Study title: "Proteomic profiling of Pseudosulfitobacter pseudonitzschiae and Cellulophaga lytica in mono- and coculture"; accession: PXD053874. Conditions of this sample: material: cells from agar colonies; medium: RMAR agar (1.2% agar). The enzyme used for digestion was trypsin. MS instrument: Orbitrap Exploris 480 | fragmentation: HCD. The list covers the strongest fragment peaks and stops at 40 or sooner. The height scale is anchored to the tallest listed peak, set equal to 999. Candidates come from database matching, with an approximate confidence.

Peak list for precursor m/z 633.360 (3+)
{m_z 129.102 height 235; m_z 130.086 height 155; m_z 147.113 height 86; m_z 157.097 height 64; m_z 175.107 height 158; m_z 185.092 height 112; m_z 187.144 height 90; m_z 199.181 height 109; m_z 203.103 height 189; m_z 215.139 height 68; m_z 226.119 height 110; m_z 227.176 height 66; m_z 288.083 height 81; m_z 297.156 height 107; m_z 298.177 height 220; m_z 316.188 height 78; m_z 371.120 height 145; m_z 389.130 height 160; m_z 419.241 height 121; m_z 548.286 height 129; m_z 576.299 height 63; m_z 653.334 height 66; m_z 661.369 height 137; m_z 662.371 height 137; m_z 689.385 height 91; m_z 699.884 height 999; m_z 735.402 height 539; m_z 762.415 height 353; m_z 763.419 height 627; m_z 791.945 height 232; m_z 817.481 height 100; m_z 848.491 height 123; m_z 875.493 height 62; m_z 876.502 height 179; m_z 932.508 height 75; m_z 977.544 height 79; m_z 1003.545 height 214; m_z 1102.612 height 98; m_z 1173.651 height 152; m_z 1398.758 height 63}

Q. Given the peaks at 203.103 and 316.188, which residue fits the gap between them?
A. The two peaks differ by 113.085; this matches leucine or isoleucine (L/I), residue mass 113.084.

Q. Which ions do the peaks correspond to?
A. 147.11 y(1), 576.30 y(5), 689.39 y(6), 817.48 y(7), 932.51 y(8), 1003.55 y(9), 1102.61 y(10), 1173.65 y(11), 1398.76 y(13), 699.88 y(13)++, 735.40 y(14)++, 791.95 y(15)++, 848.49 y(16)++, 203.10 b(2), 316.19 b(3), 129.10 y(1)-H2O, 130.09 y(1)-NH3, 185.09 b(2)-H2O, 298.18 b(3)-H2O, 175.11 a(2), 187.14 int TI-CO, 199.18 int II-CO, 215.14 int TI, 226.12 int PQ, 227.18 int II, 297.16 int APQ

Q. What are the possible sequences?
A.
* TTIIAPQAVADKLSDNLK, probability 99%
Apparently also in the isolation window: DGDTITIEPFR, 2+, precursor 632.32. Ions: 288.08 b(3), 389.13 b(4), 419.24 y(3), 548.29 y(4), 661.37 y(5), 762.42 y(6)